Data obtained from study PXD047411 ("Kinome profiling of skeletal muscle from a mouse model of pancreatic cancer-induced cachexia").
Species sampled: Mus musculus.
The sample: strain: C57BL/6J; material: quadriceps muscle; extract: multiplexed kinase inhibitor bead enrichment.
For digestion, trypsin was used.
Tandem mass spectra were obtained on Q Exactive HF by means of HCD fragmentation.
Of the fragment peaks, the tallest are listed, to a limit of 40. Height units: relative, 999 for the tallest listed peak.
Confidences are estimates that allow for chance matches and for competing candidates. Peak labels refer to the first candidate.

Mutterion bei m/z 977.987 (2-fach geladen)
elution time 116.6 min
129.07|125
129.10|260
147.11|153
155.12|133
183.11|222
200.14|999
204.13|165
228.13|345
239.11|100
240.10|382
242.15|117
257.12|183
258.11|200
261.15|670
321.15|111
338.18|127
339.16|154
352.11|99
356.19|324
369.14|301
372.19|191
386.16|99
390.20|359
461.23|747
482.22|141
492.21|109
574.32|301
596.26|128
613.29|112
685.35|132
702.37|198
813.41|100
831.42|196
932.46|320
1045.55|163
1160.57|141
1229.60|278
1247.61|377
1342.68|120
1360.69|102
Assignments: none
Top hit: not identified
Neutral mass: 1953.959 Da